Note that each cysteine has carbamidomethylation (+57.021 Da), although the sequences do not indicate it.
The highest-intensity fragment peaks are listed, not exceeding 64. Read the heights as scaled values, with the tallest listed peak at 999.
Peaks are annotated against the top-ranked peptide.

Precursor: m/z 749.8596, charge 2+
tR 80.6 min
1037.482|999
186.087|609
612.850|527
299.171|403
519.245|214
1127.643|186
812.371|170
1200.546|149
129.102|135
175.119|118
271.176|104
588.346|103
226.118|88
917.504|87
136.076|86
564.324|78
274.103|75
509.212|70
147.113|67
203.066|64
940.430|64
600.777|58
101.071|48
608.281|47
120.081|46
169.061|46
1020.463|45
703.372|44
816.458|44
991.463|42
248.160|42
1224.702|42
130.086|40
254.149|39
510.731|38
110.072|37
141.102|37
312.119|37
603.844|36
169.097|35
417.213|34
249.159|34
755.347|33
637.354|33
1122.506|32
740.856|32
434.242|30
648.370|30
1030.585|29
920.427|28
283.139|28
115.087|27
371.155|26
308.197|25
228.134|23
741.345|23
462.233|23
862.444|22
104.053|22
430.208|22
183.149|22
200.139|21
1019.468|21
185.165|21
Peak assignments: {"y1": 175.119, "y4": 509.212, "y5": 608.281, "y6": 755.347, "y7": 812.371, "y8": 940.430, "y9": 1037.482, "y9 2+": 519.245, "y10": 1200.546, "y10 2+": 600.777, "b2": 186.087, "b3": 299.171, "b4": 462.233, "y9-H2O": 1019.468, "y9-NH3": 1020.463, "y9-NH3 2+": 510.731, "b2-NH3": 169.061, "a3": 271.176, "a4": 434.242, "p-H2O 2+": 740.856, "p-NH3 2+": 741.345, "int NI-CO": 200.139, "int PQ": 226.118, "int NI": 228.134, "int PQG": 283.139, "int PQGF": 430.208, "immonium Q": 101.071, "immonium F": 120.081, "immonium Y": 136.076}
Likeliest peptide: ANIYPQGFVSCSR
Est. probability: 99%
Formula: C65H99N19O20S
Precursor error: +0.8 ppm
Intensity explained: 63%
Source protein: Eosinophil peroxidase (Epx, P49290)
Position in protein: 692-704
Species: Mus musculus
Stretches of unproven order: A1-N2, S10-S12

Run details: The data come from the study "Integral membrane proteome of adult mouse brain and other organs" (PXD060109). Sample source (organism): Mus musculus. The sample: genotype: wild type; material: lung; extract: integral membrane fraction (carbonate-extracted); time: adult. Peptides were generated by digestion with trypsin.